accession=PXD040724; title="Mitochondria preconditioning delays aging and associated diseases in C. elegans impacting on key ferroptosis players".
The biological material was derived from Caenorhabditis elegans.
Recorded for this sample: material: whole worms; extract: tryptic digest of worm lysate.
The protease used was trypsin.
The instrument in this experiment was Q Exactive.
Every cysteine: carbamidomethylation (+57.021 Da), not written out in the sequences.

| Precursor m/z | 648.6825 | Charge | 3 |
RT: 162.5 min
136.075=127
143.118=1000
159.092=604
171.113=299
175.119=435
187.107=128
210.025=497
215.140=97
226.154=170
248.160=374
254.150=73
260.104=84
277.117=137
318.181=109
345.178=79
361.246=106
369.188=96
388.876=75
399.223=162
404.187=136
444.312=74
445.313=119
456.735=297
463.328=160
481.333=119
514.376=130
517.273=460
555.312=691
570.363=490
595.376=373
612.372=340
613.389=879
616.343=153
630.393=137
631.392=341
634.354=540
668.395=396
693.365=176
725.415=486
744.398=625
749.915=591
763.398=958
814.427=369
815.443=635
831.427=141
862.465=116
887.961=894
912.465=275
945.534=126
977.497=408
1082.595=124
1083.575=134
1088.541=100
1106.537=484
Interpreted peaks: 248.16: y2 +TK; 361.25: y3 +L; 634.35: y5 +SW; 763.40: y6 +E; 862.47: y7 +V; 977.50: y8 +D; 1106.54: y9 +E; 171.11: b2 +GI; 725.42: b7; 616.34: y5-18; 143.12: a2; 345.18: KSE internal; 555.31: PKSEL internal; 668.40: PKSELI internal; 159.09: W immonium
Top hit: GIPKSELIEDVESWLTK
Match probability: 99%
Modified residues: none
Calculated mass: 1943.0252 Da
Explained intensity: 39%
Backbone bonds with an ion: 9 of 16
Source protein: Probable prefoldin subunit 3 (pfd-3, O18054)
Taxon: Caenorhabditis elegans
Residues the ladder does not order: G1-I2, P3-L7, S13-W14, T16-K17